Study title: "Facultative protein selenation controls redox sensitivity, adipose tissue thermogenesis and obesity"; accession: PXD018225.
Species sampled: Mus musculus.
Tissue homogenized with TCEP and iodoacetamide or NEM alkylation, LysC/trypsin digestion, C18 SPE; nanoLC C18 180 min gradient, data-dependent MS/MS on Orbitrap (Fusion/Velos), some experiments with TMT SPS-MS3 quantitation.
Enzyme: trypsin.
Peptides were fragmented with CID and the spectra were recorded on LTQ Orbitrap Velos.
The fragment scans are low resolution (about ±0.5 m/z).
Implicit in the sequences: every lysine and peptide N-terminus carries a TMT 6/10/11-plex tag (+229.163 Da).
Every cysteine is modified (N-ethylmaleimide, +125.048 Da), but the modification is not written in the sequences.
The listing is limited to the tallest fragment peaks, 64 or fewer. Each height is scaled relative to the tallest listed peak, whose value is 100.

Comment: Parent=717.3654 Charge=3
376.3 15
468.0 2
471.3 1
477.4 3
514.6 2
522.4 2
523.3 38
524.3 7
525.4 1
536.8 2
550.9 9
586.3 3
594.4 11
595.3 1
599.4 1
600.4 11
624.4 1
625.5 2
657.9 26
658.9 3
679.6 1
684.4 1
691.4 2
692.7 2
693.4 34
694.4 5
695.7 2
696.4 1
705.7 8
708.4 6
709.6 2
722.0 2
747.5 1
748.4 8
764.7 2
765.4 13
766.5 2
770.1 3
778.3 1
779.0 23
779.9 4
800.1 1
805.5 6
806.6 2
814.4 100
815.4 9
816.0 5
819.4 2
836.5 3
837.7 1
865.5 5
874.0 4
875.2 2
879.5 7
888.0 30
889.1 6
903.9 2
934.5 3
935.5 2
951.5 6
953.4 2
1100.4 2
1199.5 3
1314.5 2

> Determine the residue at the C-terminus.
Residue: lysine (K).

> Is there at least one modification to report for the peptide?
No modifications to list.

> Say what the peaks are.
376.3 = y1 +K, 523.3 = y2 +F, 594.4 = y3 +A, 708.4 = y4 +N, 765.4 = y5 +G, 836.5 = y6 +A, 951.5 = y7 +D, 953.4 = b6, 477.4 = b6^2, 1100.4 = b7 +F, 550.9 = b7^2, 1199.5 = b8 +V, 600.4 = b8^2, 657.9 = b9^2 +D, 693.4 = b10^2 +A, 722.0 = b11^2 +G, 779.0 = b12^2 +N, 814.4 = b13^2 +A, 888.0 = b14^2 +F, 748.4 = y5-17, 819.4 = y6-17, 934.5 = y7-17, 805.5 = b13-18^2, 524.3 = y2+i, 595.3 = y3+i, 709.6 = y4+i, 766.5 = y5+i, 935.5 = y7-17+i

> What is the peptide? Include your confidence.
{"HDAATCFVDAGNAFK": 0.99}

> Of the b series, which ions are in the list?
b6, b7, b8, b9, b10, b11, b12, b13 and b14.